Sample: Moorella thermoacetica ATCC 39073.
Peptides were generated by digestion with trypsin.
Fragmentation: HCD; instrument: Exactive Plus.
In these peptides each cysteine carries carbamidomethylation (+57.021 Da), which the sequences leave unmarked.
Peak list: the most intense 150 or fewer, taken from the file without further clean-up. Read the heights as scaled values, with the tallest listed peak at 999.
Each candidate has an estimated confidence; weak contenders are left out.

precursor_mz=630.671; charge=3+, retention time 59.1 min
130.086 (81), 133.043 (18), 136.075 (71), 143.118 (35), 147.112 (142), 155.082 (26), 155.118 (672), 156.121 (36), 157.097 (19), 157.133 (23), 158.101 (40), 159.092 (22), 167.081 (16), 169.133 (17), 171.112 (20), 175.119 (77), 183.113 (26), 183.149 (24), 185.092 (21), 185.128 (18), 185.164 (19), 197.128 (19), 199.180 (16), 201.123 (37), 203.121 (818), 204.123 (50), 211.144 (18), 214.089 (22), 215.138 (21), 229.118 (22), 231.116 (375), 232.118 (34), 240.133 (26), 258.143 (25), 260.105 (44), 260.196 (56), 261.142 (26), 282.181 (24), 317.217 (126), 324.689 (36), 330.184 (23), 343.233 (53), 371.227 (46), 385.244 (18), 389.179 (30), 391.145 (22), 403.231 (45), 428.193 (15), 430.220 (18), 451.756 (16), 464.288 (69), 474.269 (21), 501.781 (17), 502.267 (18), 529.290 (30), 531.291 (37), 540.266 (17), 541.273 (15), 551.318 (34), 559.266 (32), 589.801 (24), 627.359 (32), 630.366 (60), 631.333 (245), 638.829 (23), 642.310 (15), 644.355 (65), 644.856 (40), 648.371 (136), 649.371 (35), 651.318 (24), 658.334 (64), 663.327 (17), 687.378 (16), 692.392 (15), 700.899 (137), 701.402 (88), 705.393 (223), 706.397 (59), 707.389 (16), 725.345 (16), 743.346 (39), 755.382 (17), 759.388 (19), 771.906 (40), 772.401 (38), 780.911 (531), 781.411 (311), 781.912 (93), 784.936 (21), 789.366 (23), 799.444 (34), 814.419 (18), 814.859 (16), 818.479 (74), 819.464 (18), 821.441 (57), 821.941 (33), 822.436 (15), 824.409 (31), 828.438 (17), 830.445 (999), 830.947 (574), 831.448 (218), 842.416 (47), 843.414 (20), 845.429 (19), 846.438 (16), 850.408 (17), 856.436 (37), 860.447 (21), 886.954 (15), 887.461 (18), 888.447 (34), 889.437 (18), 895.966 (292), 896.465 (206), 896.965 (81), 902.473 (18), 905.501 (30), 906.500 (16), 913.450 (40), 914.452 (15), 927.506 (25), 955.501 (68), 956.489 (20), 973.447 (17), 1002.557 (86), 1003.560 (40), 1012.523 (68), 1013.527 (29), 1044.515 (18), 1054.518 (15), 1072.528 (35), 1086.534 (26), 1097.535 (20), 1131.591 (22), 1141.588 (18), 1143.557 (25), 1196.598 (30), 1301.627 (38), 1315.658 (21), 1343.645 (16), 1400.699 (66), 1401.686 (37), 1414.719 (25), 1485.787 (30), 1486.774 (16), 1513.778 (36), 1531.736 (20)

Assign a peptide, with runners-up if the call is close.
{"VMVCLREPSLGPSFGIK": "near certain, 99%"}

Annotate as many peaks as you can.
y1	147.112
y2	260.196
y3	317.217
y4	464.288
y5	551.318
y6	648.371
y6²⁺	324.689
y7	705.393
y8	818.479
y9	905.501
y10	1002.557
y10²⁺	501.781
y11	1131.591
y12²⁺	644.355
y13²⁺	700.899
y14²⁺	780.911
y15²⁺	830.445
y16²⁺	895.966
b2	231.116
b3	330.184
b7	888.447
b9	1072.528
y1-NH3	130.086
y7-H2O	687.378
y14-H2O²⁺	771.906
y15-H2O²⁺	821.441
y16-H2O²⁺	886.954
b9-H2O	1054.518
a2	203.121
a7	860.447
int. LG-CO	143.118
int. GP	155.082
int. PS-CO	157.097
int. PS-H2O	167.081
int. LG	171.112
int. SL-H2O	183.113
int. PS	185.092
int. SL	201.123
int. SLG-H2O	240.133
int. SLG	258.143
int. VC	260.105
int. GPSF	389.179
int. MVC	391.145
int. CLR	430.220
int. PSFGI	502.267
int. VCLR	529.290
int. CLRE	559.266
immonium C(cam)	133.043
a2+i	204.123
b2+i	232.118
y12²⁺+i	644.856
y6+i	649.371
y13²⁺+i	701.402
y7+i	706.397
y14-H2O²⁺+i	772.401
y14²⁺+i	781.411
y14²⁺+2i	781.912
y15-H2O²⁺+i	821.941
y15-H2O²⁺+2i	822.436
y15²⁺+i	830.947
y15²⁺+2i	831.448
y16-H2O²⁺+i	887.461
y16²⁺+i	896.465
y16²⁺+2i	896.965
y9+i	906.500
y10+i	1003.560

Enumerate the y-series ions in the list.
y1, y2, y3, y4, y5, y6, y7, y8, y9, y10, y11, y12, y13, y14, y15 and y16.

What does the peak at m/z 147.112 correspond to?
The peak at m/z 147.112 comes from y1, that is, the last residue (K), charge 1+.

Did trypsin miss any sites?
Cleavage did not occur after R6; the total is 1.

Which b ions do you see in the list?
b2, b3, b7 and b9.